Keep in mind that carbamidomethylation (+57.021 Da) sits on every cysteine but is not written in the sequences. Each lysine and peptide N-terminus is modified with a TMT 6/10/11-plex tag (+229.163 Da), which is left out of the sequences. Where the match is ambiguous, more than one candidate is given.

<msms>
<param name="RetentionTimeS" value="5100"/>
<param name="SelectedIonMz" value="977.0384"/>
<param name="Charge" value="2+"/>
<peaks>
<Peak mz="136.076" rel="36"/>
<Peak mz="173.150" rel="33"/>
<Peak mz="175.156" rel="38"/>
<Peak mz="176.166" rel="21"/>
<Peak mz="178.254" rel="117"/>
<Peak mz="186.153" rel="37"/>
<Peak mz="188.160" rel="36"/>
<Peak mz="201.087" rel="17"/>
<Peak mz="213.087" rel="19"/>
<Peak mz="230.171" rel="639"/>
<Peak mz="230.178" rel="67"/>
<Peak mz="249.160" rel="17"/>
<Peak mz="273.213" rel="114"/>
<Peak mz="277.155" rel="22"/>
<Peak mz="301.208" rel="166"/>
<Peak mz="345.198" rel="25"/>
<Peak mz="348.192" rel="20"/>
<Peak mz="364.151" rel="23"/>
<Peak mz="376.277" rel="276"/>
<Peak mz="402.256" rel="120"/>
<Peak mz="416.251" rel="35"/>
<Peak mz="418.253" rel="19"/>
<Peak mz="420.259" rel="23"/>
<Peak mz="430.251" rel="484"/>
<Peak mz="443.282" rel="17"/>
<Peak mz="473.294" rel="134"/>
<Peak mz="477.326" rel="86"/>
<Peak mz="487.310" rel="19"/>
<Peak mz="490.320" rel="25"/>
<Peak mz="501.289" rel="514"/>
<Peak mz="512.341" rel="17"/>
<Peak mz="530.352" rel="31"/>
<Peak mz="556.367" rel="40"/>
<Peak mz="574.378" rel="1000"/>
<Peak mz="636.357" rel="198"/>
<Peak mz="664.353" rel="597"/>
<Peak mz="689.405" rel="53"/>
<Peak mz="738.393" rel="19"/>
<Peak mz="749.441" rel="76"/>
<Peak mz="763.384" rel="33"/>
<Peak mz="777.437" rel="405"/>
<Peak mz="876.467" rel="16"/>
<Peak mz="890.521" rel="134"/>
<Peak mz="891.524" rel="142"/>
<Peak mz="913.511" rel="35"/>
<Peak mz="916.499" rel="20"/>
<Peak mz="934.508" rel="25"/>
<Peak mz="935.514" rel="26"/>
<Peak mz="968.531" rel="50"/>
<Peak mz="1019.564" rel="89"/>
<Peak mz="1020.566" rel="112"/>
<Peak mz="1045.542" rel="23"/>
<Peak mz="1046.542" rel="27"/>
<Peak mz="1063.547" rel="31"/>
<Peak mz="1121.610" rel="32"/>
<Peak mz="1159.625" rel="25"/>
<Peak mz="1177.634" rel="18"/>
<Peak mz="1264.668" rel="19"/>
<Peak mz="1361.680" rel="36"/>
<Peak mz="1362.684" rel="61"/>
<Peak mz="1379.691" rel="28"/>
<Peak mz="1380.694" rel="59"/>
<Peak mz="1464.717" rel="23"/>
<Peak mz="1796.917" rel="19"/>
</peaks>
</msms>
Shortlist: unidentified
Observed mass: 1952.062 Da

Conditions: Taxonomy: Desulfitobacterium hafniense DCB-2. Sample details: strain: DCB-2; material: cells; extract: OFF-Gel peptide fraction; fraction: 01. Proteins were proteolysed with trypsin. Run on Orbitrap Fusion Lumos, fragmented with HCD.